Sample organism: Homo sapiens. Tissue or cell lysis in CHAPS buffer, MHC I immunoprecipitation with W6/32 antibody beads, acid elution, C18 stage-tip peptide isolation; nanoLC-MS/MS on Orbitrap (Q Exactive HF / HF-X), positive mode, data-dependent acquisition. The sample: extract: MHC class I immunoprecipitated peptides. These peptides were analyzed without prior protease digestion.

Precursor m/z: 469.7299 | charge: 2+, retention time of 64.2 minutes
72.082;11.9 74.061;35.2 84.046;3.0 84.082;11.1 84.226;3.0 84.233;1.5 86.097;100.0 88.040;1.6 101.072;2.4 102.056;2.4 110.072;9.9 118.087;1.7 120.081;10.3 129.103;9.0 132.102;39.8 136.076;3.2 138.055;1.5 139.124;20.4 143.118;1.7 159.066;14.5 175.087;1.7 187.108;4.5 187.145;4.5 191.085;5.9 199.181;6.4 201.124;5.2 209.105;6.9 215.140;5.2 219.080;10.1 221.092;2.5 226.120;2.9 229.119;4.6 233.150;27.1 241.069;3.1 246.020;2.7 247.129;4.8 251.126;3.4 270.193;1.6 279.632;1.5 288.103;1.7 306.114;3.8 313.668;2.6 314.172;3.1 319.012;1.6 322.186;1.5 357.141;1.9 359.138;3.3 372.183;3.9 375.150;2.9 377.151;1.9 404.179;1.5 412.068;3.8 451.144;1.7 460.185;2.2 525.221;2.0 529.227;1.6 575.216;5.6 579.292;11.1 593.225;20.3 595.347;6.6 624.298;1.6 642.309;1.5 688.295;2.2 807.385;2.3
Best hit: M(+15.99)ASATDITL
Est. probability: 99%
Other contenders: none in contention
Modifications: oxidation on M1
Backbone bonds with an ion: 6 of 8
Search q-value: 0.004
Protein match: F-box/WD repeat-containing protein 11 (FBXW11, Q9UKB1)
Protein positions: 347-355
Order not fixed by the main ion series: M1-A2, T5-D6
Ions assigned:
m/z 74.06: imm(T)
m/z 86.10: imm(L/I)
m/z 88.04: imm(D)
m/z 132.10: y1
m/z 191.09: a2
m/z 201.12: internal-DI-CO
m/z 215.14: y2-H2O
m/z 219.08: b2
m/z 229.12: internal-DI
m/z 233.15: y2
m/z 288.10: b3-H2O
m/z 306.11: b3
m/z 359.14: b4-H2O
m/z 375.15: internal-SATD
m/z 377.15: b4
m/z 460.19: b5-H2O
m/z 529.23: b6-CH4SO
m/z 575.22: b6-H2O
m/z 593.23: b6
m/z 642.31: b7-CH4SO
m/z 688.30: b7-H2O